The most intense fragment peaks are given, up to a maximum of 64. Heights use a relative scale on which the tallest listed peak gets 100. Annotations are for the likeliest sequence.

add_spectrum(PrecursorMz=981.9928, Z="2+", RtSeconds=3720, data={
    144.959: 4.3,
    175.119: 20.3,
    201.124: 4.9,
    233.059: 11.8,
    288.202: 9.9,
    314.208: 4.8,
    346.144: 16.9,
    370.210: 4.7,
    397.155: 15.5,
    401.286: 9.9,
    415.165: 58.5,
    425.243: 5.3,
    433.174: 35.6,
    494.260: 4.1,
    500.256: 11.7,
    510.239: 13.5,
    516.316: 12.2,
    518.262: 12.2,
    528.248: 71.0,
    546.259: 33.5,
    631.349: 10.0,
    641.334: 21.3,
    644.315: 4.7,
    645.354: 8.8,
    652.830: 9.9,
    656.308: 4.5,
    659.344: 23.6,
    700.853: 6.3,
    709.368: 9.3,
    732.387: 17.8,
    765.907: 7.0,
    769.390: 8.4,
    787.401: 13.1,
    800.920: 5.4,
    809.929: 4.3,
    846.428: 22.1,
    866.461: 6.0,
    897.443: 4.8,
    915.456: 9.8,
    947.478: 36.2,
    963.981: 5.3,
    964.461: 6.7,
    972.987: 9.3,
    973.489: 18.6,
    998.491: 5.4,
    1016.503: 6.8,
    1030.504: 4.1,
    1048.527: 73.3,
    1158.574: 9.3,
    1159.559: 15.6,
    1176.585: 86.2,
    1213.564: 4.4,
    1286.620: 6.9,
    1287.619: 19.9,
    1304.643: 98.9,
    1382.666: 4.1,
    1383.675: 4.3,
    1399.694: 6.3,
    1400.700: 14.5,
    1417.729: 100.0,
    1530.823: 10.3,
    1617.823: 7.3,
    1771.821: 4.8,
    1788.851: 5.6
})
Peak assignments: 175.12: y1; 288.20: y2; 401.29: y3; 516.32: y4; 645.35: y5; 732.39: y6; 846.43: y7; 947.48: y8; 1048.53: y9; 1176.59: y10; 1304.64: y11; 652.83: y11^2; 1417.73: y12; 709.37: y12^2; 1530.82: y13; 765.91: y13^2; 1617.82: y14; 233.06: b2; 346.14: b3; 433.17: b4; 546.26: b5; 659.34: b6; 787.40: b7; 915.46: b8; 1016.50: b9; 1788.85: b16; 1030.50: y9-H2O; 1158.57: y10-H2O; 1159.56: y10-NH3; 1286.62: y11-H2O; 1287.62: y11-NH3; 644.32: y11-NH3^2; 1400.70: y12-NH3; 700.85: y12-NH3^2; 800.92: y14-NH3^2; 415.17: b4-H2O; 528.25: b5-H2O; 641.33: b6-H2O; 769.39: b7-H2O; 897.44: b8-H2O; 998.49: b9-H2O; 1771.82: b16-NH3; 518.26: a5; 631.35: a6; 972.99: precursor-H2O^2; 973.49: precursor-NH3^2; 201.12: internal-LS; 314.21: internal-LSI; 370.21: internal-LQQ
Peptide matches: {"ECLSILQQTTNSEDLIR": 0.99}
Chemical formula: C81H139N23O31S
Theoretical neutral mass: 1961.9728 Da
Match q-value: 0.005
From protein: Elongator complex protein 1 (elp1, O59704)

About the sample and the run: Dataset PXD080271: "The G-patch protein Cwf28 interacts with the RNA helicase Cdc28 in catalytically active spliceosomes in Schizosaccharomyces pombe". Sample source (organism): Schizosaccharomyces pombe. Experimental condition: strain: h- cwf28-TAP::KanMX4; genotype: Cwf28 C-terminally TAP-tagged; material: tandem affinity purification eluate from cells; treatment: bait: Cwf28-TAP; medium: YE + 5S, 32 °C; extract: tandem affinity purification, tryptic digest. Digest: trypsin. Instrument used: LTQ Orbitrap Elite. Fragmentation used: HCD.